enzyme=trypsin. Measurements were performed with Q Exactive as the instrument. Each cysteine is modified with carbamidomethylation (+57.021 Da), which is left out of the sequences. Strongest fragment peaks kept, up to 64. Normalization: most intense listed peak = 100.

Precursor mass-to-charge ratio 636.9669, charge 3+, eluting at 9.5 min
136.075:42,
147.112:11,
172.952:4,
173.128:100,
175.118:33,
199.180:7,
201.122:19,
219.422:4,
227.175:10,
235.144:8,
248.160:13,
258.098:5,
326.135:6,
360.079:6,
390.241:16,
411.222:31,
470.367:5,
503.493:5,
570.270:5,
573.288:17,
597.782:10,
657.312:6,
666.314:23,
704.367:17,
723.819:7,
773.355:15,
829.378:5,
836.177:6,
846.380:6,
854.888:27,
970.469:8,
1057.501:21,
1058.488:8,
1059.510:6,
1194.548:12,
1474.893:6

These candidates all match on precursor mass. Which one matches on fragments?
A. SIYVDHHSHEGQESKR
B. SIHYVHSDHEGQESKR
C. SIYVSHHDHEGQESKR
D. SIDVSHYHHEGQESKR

A, that is, SIYVDHHSHEGQESKR.

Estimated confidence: 0.99
Assigned peaks:
mz,ion
173.128,a2
136.075,immonium Y
175.118,y1
854.888,y14^2
666.314,y11^2
1057.501,y9
201.122,b2
704.367,y6
390.241,y3
773.355,y13^2
1194.548,y10
597.782,y10^2
970.469,y8
1058.488,b9-18
723.819,y12^2
657.312,y11-18^2
846.380,y14-17^2